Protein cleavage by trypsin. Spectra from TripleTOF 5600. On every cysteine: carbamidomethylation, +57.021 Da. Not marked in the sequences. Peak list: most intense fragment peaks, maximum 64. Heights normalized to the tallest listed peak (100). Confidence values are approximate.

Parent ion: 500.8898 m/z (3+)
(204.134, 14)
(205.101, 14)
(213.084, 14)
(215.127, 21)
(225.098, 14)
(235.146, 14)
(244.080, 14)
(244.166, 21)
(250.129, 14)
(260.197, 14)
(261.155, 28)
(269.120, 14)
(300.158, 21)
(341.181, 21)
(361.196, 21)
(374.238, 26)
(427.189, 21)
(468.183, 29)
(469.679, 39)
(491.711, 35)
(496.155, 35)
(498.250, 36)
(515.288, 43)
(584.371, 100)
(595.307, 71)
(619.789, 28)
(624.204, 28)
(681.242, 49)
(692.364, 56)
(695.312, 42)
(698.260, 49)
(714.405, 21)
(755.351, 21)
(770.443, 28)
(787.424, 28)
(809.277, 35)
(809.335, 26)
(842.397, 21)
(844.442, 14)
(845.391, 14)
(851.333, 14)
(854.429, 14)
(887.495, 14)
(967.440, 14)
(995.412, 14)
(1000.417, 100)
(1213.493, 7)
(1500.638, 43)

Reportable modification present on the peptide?
Yes, the peptide carries cyclisation to pyroglutamate on the N-terminus.

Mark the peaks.
361.196 [y2], 496.155 [b4], 498.250 [y3], 595.307 [y4], 681.242 [b7], 692.364 [y5], 695.312 [y12^2]

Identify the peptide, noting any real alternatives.
[Gln->pyro-Glu]-QCSHAGGQPPHWR
Estimated probability: 0.99

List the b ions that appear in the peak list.
b4 and b7.

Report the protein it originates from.
Mucin-2-like (A0A8K9WUY6), residues 287 to 299 (not unique: other genes encoding it, 5).

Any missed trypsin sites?
No site was missed.